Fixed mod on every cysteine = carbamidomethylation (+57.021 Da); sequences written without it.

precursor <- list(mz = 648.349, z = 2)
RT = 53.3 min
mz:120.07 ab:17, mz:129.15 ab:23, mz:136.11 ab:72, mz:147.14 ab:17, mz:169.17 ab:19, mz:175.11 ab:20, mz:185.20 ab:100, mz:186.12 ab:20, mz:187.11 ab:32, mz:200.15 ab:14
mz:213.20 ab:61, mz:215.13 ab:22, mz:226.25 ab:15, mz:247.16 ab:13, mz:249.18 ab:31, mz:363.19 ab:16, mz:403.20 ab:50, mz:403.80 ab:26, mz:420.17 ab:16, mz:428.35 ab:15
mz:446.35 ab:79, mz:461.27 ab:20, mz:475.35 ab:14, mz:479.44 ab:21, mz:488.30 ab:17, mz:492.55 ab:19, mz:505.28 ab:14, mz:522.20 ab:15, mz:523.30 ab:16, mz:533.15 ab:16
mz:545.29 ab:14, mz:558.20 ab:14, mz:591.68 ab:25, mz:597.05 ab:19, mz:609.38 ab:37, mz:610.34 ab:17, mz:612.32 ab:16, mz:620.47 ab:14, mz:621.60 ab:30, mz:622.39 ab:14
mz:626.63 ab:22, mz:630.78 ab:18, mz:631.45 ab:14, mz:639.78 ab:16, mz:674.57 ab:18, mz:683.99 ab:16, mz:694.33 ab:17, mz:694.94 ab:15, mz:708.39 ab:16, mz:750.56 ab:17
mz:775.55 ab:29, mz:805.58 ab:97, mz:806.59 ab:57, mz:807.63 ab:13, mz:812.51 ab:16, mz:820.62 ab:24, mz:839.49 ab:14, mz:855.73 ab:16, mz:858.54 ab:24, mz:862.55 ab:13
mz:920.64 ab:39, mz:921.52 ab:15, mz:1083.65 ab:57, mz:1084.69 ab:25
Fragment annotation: [(147.14, "y1 +K"), (446.35, "y4 +PTT"), (609.38, "y5 +Y"), (708.39, "y6 +V"), (805.58, "y7 +P"), (403.20, "y7^2"), (920.64, "y8 +D"), (1083.65, "y9 +Y"), (213.20, "b2 +VL"), (129.15, "y1-18"), (428.35, "y4-18"), (185.20, "a2"), (136.11, "Imm-Y"), (610.34, "y5 isotope"), (806.59, "y7 isotope"), (921.52, "y8 isotope"), (1084.69, "y9 isotope")]
Peptide: VLYDPVYPTTK [confident]
PTMs: none; Monoisotopic mass: 1294.6809 Da; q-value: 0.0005; Precursor neutral mass: 1294.683 Da; Residues the ladder does not order: V1-L2, P8-T10

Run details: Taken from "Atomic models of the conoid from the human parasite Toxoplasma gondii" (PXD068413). The analysed material came from Toxoplasma gondii. For digestion, trypsin was used. Analysis was carried out on Orbitrap Eclipse. Fragment tolerance: 0.5 m/z.